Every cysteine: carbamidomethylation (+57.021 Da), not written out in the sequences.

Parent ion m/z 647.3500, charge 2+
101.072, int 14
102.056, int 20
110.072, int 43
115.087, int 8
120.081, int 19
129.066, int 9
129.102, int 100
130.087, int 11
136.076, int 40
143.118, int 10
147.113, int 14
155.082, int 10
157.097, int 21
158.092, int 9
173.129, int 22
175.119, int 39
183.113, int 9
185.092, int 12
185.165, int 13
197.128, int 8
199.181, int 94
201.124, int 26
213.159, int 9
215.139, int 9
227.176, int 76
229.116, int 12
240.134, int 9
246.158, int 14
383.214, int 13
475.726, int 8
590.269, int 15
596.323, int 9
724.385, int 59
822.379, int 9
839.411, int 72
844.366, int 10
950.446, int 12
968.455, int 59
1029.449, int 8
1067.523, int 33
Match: LLVEN(deam)GANVHAR (99%)
Formula: C55H92N18O18
Theoretical neutral mass: 1292.6837 Da
Mass error: +1.4 ppm
Matched intensity: 66%
Stretches of unproven order: G6-A7, N8-V9
Ions assigned: 101.072 int GA-CO, 102.056 E immonium, 110.072 H immonium, 129.066 int GA, 158.092 y1-NH3, 175.119 y1, 185.165 int LV-CO, 199.181 a2, 201.124 int VE-CO, 213.159 int LV, 227.176 b2, 229.116 int VE, 246.158 y2, 383.214 y3, 475.726 y9-H2O++, 596.323 y5, 724.385 y7, 822.379 y8-NH3, 839.411 y8, 950.446 y9-H2O, 968.455 y9, 1067.523 y10

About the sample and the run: The sample derives from Homo sapiens. Sample details: material: peripheral blood mononuclear cells; treatment: untreated control; extract: cytoplasmic proteins; method: LC-MS/MS, Q Exactive. The digestion used trypsin. Method used for fragmentation: HCD.